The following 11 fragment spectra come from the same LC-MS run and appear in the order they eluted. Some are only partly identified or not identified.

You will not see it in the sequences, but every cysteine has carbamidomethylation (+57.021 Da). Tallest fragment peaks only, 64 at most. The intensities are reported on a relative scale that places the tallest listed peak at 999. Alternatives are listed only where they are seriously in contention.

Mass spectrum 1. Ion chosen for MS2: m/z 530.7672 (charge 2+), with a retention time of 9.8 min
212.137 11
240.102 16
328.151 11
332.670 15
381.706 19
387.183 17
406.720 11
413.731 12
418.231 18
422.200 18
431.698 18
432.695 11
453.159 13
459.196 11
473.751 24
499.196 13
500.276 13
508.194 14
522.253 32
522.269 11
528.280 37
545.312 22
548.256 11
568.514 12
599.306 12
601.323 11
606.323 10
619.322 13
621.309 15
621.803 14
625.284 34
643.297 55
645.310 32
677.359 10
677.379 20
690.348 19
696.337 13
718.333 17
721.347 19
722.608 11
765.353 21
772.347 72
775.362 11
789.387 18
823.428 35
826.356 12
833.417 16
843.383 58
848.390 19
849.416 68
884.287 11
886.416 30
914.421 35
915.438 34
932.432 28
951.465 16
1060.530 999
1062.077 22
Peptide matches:
- RELEDEAAK [98%]
Chemical formula: C43H73N13O18; Cleavages seen: 5 of 8; Source protein: Inositol ABC transporter, periplasmic inositol-binding protein IbpA (ibpA, A0A0H3C834); Observed mass: 1059.520 Da; Residues the ladder does not order: R1-E4
Matched peaks:
  1060.53 prec
  772.35 b6
  843.38 b7
  643.30 b5
  528.28 b4
  914.42 b8
  625.28 b5-H2O
  522.25 prec-NH3 2+
  886.42 y8-H2O
  418.23 y4
  422.20 b7 2+
  826.36 b7-NH3

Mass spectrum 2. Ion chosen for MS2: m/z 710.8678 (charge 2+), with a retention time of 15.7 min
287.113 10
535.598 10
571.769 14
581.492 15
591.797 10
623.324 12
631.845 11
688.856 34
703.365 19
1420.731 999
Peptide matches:
- SAPARFTAAGASTGR [60%]
Observed mass: 1419.721 Da
Matched peaks:
  1420.73 prec
  623.32 y13-NH3 2+
  631.85 y13 2+

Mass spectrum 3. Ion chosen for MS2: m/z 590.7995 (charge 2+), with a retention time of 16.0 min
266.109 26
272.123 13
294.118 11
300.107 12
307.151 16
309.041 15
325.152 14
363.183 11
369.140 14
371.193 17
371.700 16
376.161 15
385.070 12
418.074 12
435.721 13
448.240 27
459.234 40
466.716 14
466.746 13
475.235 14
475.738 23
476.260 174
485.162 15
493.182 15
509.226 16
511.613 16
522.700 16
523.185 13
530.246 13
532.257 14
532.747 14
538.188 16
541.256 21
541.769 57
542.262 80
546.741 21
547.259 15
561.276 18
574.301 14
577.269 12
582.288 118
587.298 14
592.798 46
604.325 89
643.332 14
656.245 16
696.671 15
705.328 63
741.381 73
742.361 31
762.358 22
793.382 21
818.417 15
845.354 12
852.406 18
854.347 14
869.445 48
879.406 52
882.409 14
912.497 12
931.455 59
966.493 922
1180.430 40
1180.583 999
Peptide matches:
- VDPQHQGPFR [99%]
Chemical formula: C52H77N17O15; Cleavages seen: 7 of 9; Source protein: Single domain receiver protein CleC (cleC, A0A0H3CBT5); Observed mass: 1179.584 Da; Residues the ladder does not order: P8-R10
Matched peaks:
  1180.58 prec
  966.49 y8
  476.26 y4
  582.29 prec-NH3 2+
  604.33 y5
  741.38 y6
  705.33 b6
  869.45 y7
  459.23 y4-NH3
  762.36 b7
  541.26 y9 2+
  852.41 y7-NH3
  371.19 y6 2+
  475.24 y8-NH3 2+
  532.75 y9-NH3 2+
  532.26 y9-H2O 2+
  587.30 y5-NH3
  577.27 b5

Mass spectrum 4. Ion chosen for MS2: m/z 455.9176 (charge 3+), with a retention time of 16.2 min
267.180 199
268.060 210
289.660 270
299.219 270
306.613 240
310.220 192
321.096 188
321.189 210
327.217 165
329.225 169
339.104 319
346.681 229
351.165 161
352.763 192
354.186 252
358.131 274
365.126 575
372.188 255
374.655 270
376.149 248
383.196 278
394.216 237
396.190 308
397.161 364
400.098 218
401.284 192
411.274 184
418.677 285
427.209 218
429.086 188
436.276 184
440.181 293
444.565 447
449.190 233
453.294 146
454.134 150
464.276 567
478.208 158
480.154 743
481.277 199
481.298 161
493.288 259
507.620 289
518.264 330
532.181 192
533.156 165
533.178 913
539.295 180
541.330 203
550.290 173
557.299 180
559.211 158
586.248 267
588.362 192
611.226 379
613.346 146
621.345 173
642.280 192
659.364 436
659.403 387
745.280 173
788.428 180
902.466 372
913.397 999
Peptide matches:
- RGLHNEGSNLLR [90%]
Chemical formula: C56H96N22O18; Cleavages seen: 5 of 11; Source protein: UPF0262 protein CCNA_02430 (CCNA_02430, B8GZA6); Observed mass: 1364.731 Da; Residues the ladder does not order: R1-L3, G7-N9, L10-R12
Matched peaks:
  464.28 b4
  902.47 y8
  289.66 b5 2+
  299.22 a3
  354.19 b6 2+
  321.19 y6-H2O 2+
  401.28 y3
  436.28 a4
  788.43 y7
  327.22 b3

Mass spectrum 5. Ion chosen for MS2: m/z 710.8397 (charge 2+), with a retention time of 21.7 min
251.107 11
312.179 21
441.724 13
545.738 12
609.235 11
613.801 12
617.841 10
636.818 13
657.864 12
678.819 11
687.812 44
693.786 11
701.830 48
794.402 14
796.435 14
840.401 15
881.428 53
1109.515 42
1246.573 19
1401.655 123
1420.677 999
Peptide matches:
- FTEWRPYEHR [60%]
Observed mass: 1419.665 Da
Matched peaks:
  1420.68 prec
  701.83 prec-H2O 2+
  1109.52 b8
  312.18 y2
  1246.57 b9
  840.40 y6-NH3

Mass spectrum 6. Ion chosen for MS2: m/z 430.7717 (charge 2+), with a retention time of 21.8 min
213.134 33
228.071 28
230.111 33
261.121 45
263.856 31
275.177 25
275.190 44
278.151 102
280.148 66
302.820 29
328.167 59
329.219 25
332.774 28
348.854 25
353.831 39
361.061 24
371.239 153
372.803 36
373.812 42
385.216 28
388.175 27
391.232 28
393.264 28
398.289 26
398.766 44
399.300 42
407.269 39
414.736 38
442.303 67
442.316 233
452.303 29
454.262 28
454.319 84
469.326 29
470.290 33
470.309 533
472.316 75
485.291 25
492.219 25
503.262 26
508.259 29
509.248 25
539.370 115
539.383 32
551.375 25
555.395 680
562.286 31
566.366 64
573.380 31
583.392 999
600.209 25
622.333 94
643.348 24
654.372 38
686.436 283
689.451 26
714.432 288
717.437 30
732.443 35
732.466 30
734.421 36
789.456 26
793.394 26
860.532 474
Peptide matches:
- RTLVLMK [90%]
Chemical formula: C38H73N11O9S; Cleavages seen: 4 of 6; Source protein: 3-methylmercaptopropionyl-CoA dehydrogenase (CCNA_03504, A0A0H3CCF5); Observed mass: 859.529 Da; Residues the ladder does not order: R1-L3
Matched peaks:
  583.39 b5
  555.40 a5
  470.31 b4
  860.53 prec
  714.43 b6
  686.44 a6
  442.32 a4
  371.24 b3
  278.15 y2
  566.37 b5-NH3
  452.30 b4-H2O
  391.23 y3

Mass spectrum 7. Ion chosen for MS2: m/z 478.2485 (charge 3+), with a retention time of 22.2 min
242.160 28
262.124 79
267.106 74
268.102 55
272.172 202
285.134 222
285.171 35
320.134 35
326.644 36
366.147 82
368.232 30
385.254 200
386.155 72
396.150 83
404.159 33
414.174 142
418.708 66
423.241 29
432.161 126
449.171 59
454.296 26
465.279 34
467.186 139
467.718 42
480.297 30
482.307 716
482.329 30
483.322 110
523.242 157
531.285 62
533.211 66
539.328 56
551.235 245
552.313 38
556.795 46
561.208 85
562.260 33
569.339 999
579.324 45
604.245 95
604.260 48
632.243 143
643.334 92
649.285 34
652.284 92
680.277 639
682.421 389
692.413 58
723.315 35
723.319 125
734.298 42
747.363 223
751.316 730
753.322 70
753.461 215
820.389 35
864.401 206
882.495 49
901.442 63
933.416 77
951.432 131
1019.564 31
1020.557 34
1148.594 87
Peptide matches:
- FHEHEALSPLPR [99%]
Chemical formula: C65H97N19O18; Cleavages seen: 10 of 11; Source protein: Fumarylacetoacetase superfamily protein (CCNA_02614, A0A0H3CB03); Observed mass: 1431.724 Da; Residues the ladder does not order: P11-R12
Matched peaks:
  569.34 y5
  751.32 b6
  482.31 y4
  680.28 b5
  682.42 y6
  551.24 b4
  285.13 b2
  753.46 y7
  864.40 b7
  272.17 y2
  385.25 y3
  523.24 a4
  414.17 b3
  467.19 int. EHEA
  951.43 b8
  723.32 a6
  643.33 y11 2+
  652.28 a5
  1148.59 y10
  396.15 int. EHE
  933.42 b8-H2O
  267.11 int. HE
  533.21 int. HEHE
  882.50 y8
  552.31 y5-NH3
  285.17 y5 2+
  465.28 y4-NH3
  1019.56 y9
  368.23 y3-NH3

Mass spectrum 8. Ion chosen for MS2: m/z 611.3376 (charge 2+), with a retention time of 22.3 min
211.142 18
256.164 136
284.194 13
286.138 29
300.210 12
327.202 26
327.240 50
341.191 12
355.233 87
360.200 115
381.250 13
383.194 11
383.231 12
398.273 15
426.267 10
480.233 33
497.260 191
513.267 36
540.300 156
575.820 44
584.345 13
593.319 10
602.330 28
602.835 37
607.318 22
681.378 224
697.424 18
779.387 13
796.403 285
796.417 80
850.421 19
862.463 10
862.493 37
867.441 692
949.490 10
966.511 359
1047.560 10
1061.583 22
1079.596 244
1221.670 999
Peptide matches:
- AALVADAIHGQR [99%]
Chemical formula: C52H88N18O16; Cleavages seen: 9 of 11; Source protein: Chemotaxis protein CheA (cheAI, A0A0H3C5E9); Observed mass: 1220.661 Da; Residues the ladder does not order: A7-I8, G10-Q11
Matched peaks:
  1221.67 prec
  867.44 y8
  966.51 y9
  796.40 y7
  1079.60 y10
  681.38 y6
  497.26 y4
  540.30 y10 2+
  256.16 b3
  360.20 y3
  355.23 b4
  327.24 a4
  575.82 y11 2+
  602.84 prec-NH3 2+
  862.49 b9
  480.23 y4-NH3
  286.14 int. VAD
  602.33 prec-H2O 2+
  1061.58 y10-H2O
  850.42 y8-NH3
  398.27 a5
  779.39 y7-NH3
  284.19 int. ALV
  341.19 y6 2+
  426.27 b5
  1047.56 b11
  949.49 y9-NH3
  593.32 y5-NH3

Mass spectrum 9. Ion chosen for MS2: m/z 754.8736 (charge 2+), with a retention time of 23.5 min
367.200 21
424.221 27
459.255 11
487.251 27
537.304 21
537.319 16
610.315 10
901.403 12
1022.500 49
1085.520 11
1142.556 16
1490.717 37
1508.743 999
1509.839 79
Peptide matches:
- KATGEPDAMAIGYGK [90%]
Chemical formula: C65H105N17O22S; Cleavages seen: 5 of 14; Source protein: Acetyl-coenzyme A carboxylase carboxyl transferase subunit beta (accD, B8H660); Observed mass: 1507.733 Da; Residues the ladder does not order: K1-E5, P6-M9, Y13-K15
Matched peaks:
  1508.74 prec
  1022.50 y10
  424.22 y4
  487.25 b5
  537.30 y5
  367.20 y3
  1142.56 b12
  901.40 b9
  1085.52 b11
  459.26 a5

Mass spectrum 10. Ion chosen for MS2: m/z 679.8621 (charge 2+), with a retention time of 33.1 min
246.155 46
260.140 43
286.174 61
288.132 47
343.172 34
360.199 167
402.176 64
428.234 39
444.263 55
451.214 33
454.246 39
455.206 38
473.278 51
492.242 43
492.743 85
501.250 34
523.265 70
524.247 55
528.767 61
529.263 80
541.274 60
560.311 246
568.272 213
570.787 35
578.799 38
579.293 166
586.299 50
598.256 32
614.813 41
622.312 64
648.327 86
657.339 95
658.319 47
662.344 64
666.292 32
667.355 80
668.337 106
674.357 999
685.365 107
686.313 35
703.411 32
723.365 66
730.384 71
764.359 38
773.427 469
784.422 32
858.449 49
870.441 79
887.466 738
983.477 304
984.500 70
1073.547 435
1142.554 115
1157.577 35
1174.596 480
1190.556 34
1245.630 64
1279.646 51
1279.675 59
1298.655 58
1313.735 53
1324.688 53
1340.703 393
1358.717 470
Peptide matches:
- IATWNVNSINAR [99%]
Chemical formula: C59H95N19O18; Cleavages seen: 10 of 11; Source protein: Exodeoxyribonuclease III (CCNA_02090, A0A0H3C856); Observed mass: 1357.710 Da; Residues the ladder does not order: A11-R12
Matched peaks:
  674.36 y6
  887.47 y8
  1174.60 y10
  1358.72 prec
  773.43 y7
  1073.55 y9
  560.31 y5
  360.20 y3
  579.29 y10-NH3 2+
  685.37 b6
  668.34 b6-NH3
  657.34 y6-NH3
  667.36 b6-H2O
  870.44 y8-NH3
  1245.63 y11
  402.18 int. TWN
  528.77 y9-NH3 2+
  286.17 b3
  473.28 y4
  586.30 b5
  288.13 int. TW
  246.16 y2
  260.14 int. TW-CO
  614.81 y11-NH3 2+
  454.25 b4-H2O
  578.80 y10-H2O 2+
  1157.58 y10-NH3
  343.17 y3-NH3

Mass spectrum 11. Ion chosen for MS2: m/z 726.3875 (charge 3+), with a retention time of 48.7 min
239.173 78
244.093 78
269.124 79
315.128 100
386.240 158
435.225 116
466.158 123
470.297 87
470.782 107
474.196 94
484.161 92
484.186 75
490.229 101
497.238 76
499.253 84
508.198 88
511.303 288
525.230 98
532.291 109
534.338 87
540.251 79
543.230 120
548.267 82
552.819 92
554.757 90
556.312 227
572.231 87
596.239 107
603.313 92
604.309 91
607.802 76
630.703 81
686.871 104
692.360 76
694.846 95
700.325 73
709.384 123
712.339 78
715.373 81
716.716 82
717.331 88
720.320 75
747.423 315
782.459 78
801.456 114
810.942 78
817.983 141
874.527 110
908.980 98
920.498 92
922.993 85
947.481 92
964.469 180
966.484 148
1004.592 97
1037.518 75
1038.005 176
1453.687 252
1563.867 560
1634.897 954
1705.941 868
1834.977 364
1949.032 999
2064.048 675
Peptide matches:
- IDNEAAAFELTQHLIGLGHK [90%]
Chemical formula: C97H153N27O30; Cleavages seen: 9 of 19; Source protein: Transcriptional regulator xylR (xylR, A0A0H3CCI6); Observed mass: 2176.141 Da; Residues the ladder does not order: A7-Q12, H13-I15, G16-G18, H19-K20
Matched peaks:
  1949.03 y18
  1634.90 y15
  1705.94 y16
  2064.05 y19
  1563.87 y14
  1834.98 y17
  511.30 y5
  874.53 y8
  315.13 int. NEA
  525.23 b5-H2O
  908.98 y17-H2O 2+
  947.48 b18 2+
  244.09 int. NE
  712.34 b13-NH3 2+

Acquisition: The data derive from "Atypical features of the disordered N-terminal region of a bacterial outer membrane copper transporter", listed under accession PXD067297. The sample analysed here came from Caulobacter vibrioides NA1000. Sample details: strain: NA1000; medium: PYE. Cleavage enzyme: trypsin. Spectra were acquired on timsTOF Pro.